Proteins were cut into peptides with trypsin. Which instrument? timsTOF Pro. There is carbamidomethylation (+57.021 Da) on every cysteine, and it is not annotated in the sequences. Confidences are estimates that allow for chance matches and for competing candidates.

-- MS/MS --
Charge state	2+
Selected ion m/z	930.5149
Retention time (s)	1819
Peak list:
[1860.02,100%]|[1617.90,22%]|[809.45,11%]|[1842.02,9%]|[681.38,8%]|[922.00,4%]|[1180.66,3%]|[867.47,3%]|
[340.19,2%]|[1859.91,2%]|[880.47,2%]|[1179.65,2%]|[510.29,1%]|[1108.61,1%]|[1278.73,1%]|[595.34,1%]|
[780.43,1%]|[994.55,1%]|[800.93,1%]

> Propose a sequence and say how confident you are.
EIPIEVAQISSVNHPVK, probability 99%

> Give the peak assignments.
340.19 (b3), 510.29 (int(PIEVA)), 681.38 (b6), 780.43 (y7), 800.93 (y15-NH3²⁺), 809.45 (y15²⁺), 867.47 (y8), 880.47 (b8), 922.00 (parent-NH3²⁺), 1108.61 (y10), 1179.65 (y11), 1278.73 (y12), 1617.90 (y15), 1860.02 (parent)

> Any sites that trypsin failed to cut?
None present.

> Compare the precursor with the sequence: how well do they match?
The calculated m/z comes out at 930.5149, for an error of 0.0 ppm.